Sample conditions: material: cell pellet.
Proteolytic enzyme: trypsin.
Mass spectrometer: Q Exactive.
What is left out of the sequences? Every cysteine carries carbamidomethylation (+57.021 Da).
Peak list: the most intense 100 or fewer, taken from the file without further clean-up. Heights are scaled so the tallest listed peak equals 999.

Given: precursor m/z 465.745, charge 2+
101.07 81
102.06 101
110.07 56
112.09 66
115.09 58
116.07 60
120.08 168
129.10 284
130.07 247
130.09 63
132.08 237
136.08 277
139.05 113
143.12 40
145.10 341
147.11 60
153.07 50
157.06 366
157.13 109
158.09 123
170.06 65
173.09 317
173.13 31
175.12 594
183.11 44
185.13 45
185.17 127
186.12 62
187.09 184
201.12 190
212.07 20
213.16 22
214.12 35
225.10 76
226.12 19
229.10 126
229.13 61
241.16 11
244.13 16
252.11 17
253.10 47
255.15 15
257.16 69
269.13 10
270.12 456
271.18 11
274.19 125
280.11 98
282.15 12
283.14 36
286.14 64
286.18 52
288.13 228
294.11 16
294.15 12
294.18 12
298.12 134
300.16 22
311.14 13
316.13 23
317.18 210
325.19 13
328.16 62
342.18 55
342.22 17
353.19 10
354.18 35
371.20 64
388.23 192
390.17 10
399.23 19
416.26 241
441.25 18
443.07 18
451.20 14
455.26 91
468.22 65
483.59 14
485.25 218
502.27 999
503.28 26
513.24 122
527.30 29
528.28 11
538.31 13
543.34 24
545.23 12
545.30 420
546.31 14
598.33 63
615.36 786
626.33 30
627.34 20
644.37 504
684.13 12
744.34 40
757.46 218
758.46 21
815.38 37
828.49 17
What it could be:
1) EWINNVR (near certain)
Intensity explained: 35%
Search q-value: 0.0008
Stretches of unproven order: E1-W2
Annotated peaks: 102.06 [a1], 112.09 [R-NH3 immonium], 158.09 [y1-NH3], 175.12 [y1], 257.16 [y2-NH3], 274.19 [y2], 288.13 [a2], 298.12 [b2-H2O], 316.13 [b2], 328.16 [internal NNV], 342.18 [internal INN], 371.20 [y3-NH3], 388.23 [y3], 441.25 [internal INNV], 485.25 [y4-NH3], 502.27 [y4], 503.28 [y4 13C], 598.33 [y5-NH3], 615.36 [y5]
Likely also present: TAIVEGLAR (2+, m/z 465.28): 173.09 [b2], 286.18 [b3], 416.26 [y4], 545.30 [y5], 644.37 [y6], 757.46 [y7], 828.49 [y8]